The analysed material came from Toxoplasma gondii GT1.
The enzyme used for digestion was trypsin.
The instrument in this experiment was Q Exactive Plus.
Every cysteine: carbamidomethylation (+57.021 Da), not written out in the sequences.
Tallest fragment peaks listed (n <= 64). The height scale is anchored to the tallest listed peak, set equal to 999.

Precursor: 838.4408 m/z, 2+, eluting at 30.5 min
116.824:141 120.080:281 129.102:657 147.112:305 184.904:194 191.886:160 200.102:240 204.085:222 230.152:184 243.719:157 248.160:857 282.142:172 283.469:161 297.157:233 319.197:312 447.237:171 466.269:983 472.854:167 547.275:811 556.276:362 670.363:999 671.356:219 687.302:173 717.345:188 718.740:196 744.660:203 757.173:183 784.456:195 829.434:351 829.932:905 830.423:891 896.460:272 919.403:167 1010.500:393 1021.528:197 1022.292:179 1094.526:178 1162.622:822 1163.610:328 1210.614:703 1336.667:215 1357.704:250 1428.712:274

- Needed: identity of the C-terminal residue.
  Lysine, symbol K.

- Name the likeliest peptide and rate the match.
  1. RQAVTNPENTVFATK - 99%

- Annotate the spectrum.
  670.36 b6
466.27 y4
829.93 prec-17^2
248.16 y2
547.28 b10-18^2
1210.61 b11
129.10 y1-18
1010.50 b9
556.28 b10^2
829.43 prec-18^2
319.20 y3
147.11 y1
120.08 imm F
1428.71 b13
896.46 b8
200.10 int. QA
230.15 y2-18
1094.53 b10-17